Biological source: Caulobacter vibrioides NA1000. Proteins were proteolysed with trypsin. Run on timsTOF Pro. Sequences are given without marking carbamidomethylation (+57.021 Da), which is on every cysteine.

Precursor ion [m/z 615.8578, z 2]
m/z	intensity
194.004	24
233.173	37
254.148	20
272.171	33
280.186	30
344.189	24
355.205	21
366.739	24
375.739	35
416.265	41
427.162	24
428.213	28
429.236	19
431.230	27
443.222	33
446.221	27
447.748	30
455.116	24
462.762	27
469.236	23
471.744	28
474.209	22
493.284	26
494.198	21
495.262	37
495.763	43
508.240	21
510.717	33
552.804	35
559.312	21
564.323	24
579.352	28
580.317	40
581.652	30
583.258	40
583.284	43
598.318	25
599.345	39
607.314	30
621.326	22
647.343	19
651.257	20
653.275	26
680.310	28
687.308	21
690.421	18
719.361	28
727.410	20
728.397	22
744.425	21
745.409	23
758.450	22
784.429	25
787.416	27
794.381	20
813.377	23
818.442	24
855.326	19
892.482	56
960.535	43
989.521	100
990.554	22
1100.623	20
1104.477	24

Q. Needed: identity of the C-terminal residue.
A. Lysine [K].

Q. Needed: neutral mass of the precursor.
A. That works out to 1229.701 Da: (m/z − 1.00728) × 2.

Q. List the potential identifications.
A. LKPFVSIDPSK (prob. 98%)

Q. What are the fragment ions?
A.
| m/z | ion |
|---|---|
| 446.22 | y4 |
| 559.31 | y5 |
| 745.41 | y7 |
| 892.48 | y8 |
| 989.52 | y9 |
| 495.26 | y9++ |
| 428.21 | y4-H2O |
| 727.41 | y7-H2O |
| 728.40 | y7-NH3 |
| 495.76 | y9++ isotope |

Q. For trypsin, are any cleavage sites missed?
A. None.